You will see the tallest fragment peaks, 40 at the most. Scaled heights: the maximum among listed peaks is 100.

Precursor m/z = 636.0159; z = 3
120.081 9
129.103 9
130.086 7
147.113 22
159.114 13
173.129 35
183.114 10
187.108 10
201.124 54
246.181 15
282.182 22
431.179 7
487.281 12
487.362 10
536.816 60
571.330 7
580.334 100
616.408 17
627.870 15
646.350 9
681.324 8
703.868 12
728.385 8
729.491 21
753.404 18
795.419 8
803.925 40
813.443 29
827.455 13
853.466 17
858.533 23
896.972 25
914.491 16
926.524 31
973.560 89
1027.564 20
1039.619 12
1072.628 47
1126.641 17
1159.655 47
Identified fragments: int(SV-CO) = 159.114, a2 = 173.129, b2-H2O = 183.114, int(SV) = 187.108, b2 = 201.124, b3-H2O = 282.182, int(TVDD) = 431.179, y10-NH3++ = 580.334, y11++ = 646.350, y12++ = 703.868, y13++ = 753.404, y7-H2O = 795.419, y14++ = 803.925, y7 = 813.443, y15++ = 853.466, y16++ = 896.972, y8 = 926.524, y9 = 1039.619, y10-NH3 = 1159.655
Call: LSVTVDDHLLGMTHVLR (firm, 99%)
Chemical formula: C83H140N24O25S
Precursor error: +6.1 ppm
Backbone bonds with an ion: 9 of 16
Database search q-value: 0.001
From protein: Glutamate--tRNA ligase (gltX, Q6LYI0)
Precursor neutral mass: 1905.026 Da
Cleavage: one end was not made by the enzyme
Order not fixed by the main ion series: D7-H8, G11-R17

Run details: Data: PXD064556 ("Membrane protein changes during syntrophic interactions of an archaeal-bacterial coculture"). Species in the dataset: Nitratidesulfovibrio vulgaris str. Hildenborough and Methanococcus maripaludis S2. Recorded for this sample: treatment: monoculture; material: whole cells; medium: CCMA medium, anaerobic, 37 °C; time: stationary phase. The proteins underwent trypsin digestion. Fragment spectra were generated by HCD and measured on Orbitrap Exploris 480.